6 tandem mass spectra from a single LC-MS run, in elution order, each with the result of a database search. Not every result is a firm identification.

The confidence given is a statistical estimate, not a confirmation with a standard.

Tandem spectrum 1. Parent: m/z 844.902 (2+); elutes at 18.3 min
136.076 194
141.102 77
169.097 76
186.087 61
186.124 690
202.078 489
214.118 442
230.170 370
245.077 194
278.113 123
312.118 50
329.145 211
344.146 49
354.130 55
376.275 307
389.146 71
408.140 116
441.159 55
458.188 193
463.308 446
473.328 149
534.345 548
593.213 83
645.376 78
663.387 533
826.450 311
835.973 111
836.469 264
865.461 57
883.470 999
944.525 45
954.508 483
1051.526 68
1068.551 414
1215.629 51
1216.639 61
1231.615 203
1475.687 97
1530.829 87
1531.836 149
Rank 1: NVDEYNAGYEASK(+229.16) (prob. 0.99)
PTMs: a TMT 6/10/11-plex tag on K13; Molecular formula: C70[13C]4H110N17[15N]O27; Backbone bonds with an ion: 11 of 12
Ion assignments: 376.275 = y1, 463.308 = y2, 534.345 = y3, 663.387 = y4, 826.450 = y5, 883.470 = y6, 954.508 = y7, 1068.551 = y8, 1231.615 = y9, 1475.687 = y11, 214.118 = b2, 329.145 = b3, 458.188 = b4, 645.376 = y4-H2O, 865.461 = y6-H2O, 1051.526 = y8-NH3, 312.118 = b3-NH3, 441.159 = b4-NH3, 186.124 = a2, 186.087 = int. NA, 245.077 = int. DE, 278.113 = int. YN, 344.146 = int. VDE, 408.140 = int. DEY, 136.076 = imm(Y), 230.170 = whole tag

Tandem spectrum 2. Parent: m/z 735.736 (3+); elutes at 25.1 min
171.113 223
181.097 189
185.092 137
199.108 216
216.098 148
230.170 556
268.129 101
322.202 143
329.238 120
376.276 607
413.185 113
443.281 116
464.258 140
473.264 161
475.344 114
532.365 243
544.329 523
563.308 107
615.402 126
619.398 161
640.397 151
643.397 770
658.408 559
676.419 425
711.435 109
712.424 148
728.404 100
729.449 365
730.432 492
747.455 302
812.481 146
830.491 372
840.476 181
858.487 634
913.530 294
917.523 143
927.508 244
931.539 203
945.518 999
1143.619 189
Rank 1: no peptide assigned

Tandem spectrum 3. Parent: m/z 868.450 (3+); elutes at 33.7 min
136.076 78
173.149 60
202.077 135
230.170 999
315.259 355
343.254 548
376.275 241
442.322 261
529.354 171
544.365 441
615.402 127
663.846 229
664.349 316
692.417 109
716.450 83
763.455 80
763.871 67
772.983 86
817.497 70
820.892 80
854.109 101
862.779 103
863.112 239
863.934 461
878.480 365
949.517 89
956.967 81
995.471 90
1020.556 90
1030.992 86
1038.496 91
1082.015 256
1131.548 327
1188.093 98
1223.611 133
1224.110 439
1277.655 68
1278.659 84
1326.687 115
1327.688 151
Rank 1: (+229.16)-IVSYADAAQEPENFTTAPAK(+229.16) plus a sodium ion in place of a proton (+21.982 Da), site not determined (prob. 0.90)
Ion assignments: 376.275 = y1, 544.365 = y3, 615.402 = y4, 716.450 = y5, 817.497 = y6, 1326.687 = y10, 663.846 = y10++, 343.254 = b1, 442.322 = b2, 529.354 = b3, 692.417 = b4, 763.455 = b5, 878.480 = b6, 949.517 = b7, 1020.556 = b8, 1277.655 = b10, 315.259 = a1, 862.779 = parent-NH3+++, 136.076 = imm(Y), 230.170 = whole tag, 664.349 = y10++ isotope, 863.112 = parent-NH3+++ isotope, 1278.659 = b10 isotope, 1327.688 = y10 isotope

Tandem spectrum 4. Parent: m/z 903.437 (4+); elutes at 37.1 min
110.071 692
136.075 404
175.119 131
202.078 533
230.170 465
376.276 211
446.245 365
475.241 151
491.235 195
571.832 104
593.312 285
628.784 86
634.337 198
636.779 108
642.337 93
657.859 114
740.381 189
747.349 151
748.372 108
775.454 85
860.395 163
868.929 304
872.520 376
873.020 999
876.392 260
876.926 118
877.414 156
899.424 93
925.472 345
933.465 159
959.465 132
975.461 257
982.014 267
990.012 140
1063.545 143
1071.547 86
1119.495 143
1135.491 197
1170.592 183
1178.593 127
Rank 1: (+229.16)-WESDYK(+229.16)PEEAGLLYVDHC(+57.02)VGNVDWNR selected as M+1 (prob. 0.90)
PTMs: a TMT 6/10/11-plex tag on the N-terminus, a TMT 6/10/11-plex tag on K6 and carbamidomethylation on C18; Molecular formula: C156[13C]8H239N39[15N]2O49S; Backbone bonds with an ion: 8 of 25
Ion assignments: 175.119 = y1, 475.241 = y3, 860.395 = y7, 959.465 = y8, 1119.495 = y9, 628.784 = y10++, 747.349 = b4, 634.337 = b6++, 110.071 = imm(H), 136.075 = imm(Y), 230.170 = whole tag

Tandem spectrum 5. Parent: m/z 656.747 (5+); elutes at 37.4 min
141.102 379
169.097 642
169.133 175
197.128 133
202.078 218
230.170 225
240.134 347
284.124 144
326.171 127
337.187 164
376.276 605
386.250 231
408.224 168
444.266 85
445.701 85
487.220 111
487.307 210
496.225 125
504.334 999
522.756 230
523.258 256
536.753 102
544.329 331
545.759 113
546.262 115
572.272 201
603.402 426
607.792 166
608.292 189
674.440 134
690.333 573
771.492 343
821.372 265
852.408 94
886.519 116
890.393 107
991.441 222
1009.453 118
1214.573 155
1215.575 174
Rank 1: (+229.16)-DVMDMS(-18.01)TVAAPAPAAPVETASAVDPAVQK(+229.16) (prob. 0.35) / something else (prob. 0.65)
Ion assignments: 376.276 = y1, 504.334 = y2, 603.402 = y3, 674.440 = y4, 771.492 = y5, 386.250 = y5++, 886.519 = y6, 444.266 = b2, 690.333 = b4, 821.372 = b5, 890.393 = b6, 991.441 = b7, 487.307 = y2-NH3, 1214.573 = b10-H2O, 141.102 = int. AP-CO, 169.097 = int. AP, 169.133 = int. PV-CO, 197.128 = int. PV, 240.134 = int. AAP, 284.124 = int. DPA, 326.171 = int. PVE, 337.187 = int. APAP, 408.224 = int. PAPAA, 230.170 = whole tag, 1215.575 = b10-H2O isotope

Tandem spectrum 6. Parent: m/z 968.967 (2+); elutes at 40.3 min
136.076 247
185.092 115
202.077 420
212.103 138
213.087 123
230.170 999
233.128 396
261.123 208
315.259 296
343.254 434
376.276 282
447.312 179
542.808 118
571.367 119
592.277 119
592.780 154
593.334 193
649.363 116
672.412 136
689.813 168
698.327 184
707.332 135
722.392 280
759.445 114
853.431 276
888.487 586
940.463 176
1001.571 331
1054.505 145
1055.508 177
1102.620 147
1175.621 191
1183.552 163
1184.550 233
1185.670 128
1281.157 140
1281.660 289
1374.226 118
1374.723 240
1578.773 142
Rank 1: (+229.16)-YLSEMSNEQTLVMY (prob. 0.75) / something else (prob. 0.25)
Ion assignments: 722.392 = b4, 853.431 = b5, 940.463 = b6, 1054.505 = b7, 1183.552 = b8, 136.076 = imm(Y), 230.170 = whole tag, 1055.508 = b7 isotope, 1184.550 = b8 isotope

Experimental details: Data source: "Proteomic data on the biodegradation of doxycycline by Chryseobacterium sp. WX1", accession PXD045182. Species sampled: Chryseobacterium sp. P567. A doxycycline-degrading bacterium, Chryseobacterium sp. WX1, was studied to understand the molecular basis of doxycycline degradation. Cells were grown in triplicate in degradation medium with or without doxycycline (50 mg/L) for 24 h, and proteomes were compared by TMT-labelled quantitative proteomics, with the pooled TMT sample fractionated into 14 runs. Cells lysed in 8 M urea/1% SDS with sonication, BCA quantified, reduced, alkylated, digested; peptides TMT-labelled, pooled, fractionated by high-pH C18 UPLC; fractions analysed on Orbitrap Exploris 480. Recorded for this sample: strain: WX1; material: cells; time: 24 h; medium: doxycycline degradation medium. Protein cleavage by trypsin. For these measurements the instrument was Orbitrap Exploris 480 and fragmentation was done by HCD.